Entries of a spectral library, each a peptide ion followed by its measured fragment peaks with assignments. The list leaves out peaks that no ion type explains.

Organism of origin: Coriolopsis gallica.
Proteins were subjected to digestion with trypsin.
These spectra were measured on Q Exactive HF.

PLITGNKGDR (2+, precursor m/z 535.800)
86.097	20	imm(L/I)
112.087	1	imm(R-NH3)
158.092	1	y1-NH3
175.119	30	y1
183.149	100	a2
187.144	2	internal IT-CO
199.180	8	internal LI-CO
211.144	97	b2
215.139	5	internal IT
227.176	3	internal LI
243.145	2	internal NK
273.119	2	y2-NH3
323.667	3	y6++
324.228	8	b3
347.167	6	y3
365.185	1	y7-H2O++
365.679	1	y7-NH3++
374.190	15	y7++
407.265	2	b4-H2O
421.727	1	y8-H2O++
422.225	1	y8-H2O++ isotope
425.276	2	b4
430.732	13	y8++
458.236	1	y4-NH3
475.263	3	y4
478.274	1	y9-H2O++
487.274	9	y9++
526.796	3	p-H2O++
589.307	4	y5
629.301	1	y6-NH3
646.325	27	y6
729.362	2	y7-H2O
730.351	7	y7-NH3
747.374	73	y7
842.452	2	y8-H2O
843.439	4	y8-NH3
860.458	61	y8
956.518	1	y9-NH3
973.541	14	y9
Posterior probability: 99%